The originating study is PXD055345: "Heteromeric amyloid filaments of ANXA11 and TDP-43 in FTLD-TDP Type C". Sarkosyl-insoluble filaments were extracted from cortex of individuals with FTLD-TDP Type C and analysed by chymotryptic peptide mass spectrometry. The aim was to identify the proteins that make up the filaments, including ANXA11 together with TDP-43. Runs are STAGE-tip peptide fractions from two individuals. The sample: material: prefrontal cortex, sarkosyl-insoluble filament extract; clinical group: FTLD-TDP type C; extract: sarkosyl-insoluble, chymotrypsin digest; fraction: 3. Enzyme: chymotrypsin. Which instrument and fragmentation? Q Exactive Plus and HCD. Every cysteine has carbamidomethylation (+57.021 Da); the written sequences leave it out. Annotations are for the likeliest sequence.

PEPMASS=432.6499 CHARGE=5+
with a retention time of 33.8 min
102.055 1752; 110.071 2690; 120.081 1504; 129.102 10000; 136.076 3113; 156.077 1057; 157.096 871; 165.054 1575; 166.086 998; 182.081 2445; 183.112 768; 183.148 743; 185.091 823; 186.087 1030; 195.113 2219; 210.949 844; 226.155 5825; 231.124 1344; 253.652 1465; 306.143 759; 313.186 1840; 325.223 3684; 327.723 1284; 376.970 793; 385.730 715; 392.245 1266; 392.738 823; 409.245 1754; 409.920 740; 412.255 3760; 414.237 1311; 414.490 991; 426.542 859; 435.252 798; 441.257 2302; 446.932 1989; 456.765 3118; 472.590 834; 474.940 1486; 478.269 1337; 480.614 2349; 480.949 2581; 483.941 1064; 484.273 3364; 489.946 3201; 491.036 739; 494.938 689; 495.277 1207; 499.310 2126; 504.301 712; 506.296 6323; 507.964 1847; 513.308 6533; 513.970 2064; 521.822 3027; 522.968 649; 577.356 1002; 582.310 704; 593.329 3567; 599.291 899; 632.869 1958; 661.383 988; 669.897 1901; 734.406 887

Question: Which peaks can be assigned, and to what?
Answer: {"y1 +Y": 182.081, "y3 +KV": 409.245, "y4 +P": 506.296, "y4++": 253.652, "y5 +S": 593.329, "b5++": 327.723, "b6++ +E": 392.245, "b7++ +E": 456.765, "b8++ +L": 513.308, "b9++ +K": 577.356, "b11++ +GQ": 669.897, "b11+++": 446.932, "b12+++ +E": 489.946, "b13+++ +V": 522.968, "b8-H2O++": 504.301, "b11-NH3++": 661.383, "internal-SPK": 313.186, "internal-PKV": 325.223, "internal-VSPK": 412.255, "imm(E)": 102.055, "imm(Y)": 136.076}

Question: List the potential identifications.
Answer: RKKQIEELKGQEVSPKVY
Reliability: 99%

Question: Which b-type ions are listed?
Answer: b5, b6, b7, b8, b9, b11, b12 and b13.

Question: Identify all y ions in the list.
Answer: y1, y3, y4 and y5.

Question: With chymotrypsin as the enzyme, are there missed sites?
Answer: Missed sites: 1, after L8.